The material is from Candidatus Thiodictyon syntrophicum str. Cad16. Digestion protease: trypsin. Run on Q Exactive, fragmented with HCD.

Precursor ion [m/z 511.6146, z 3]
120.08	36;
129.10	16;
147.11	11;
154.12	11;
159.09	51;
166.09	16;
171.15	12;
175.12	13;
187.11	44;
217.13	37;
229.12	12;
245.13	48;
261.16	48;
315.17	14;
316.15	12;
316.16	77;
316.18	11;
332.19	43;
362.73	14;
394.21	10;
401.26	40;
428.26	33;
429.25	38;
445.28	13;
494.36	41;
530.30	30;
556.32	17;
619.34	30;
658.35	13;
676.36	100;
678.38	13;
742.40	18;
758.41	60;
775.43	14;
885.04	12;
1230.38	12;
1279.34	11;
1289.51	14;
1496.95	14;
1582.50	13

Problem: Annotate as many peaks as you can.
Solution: 147.11 (y1 +K) | 261.16 (y2 +N) | 332.19 (y3 +A) | 445.28 (y4 +L) | 619.34 (y6 +SS) | 676.36 (y7 +G) | 775.43 (y8 +V) | 245.13 (b2 +PF) | 316.16 (b3 +A) | 429.25 (b4 +I) | 530.30 (b5 +T) | 758.41 (b7 +LD) | 129.10 (y1-H2O) | 315.17 (y3-NH3) | 658.35 (y7-H2O) | 217.13 (a2) | 401.26 (a4) | 229.12 (int(LD)) | 120.08 (immonium F)

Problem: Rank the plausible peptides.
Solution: PFAITLDVGSSLANK (prob. 0.99)

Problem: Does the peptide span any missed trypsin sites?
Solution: None.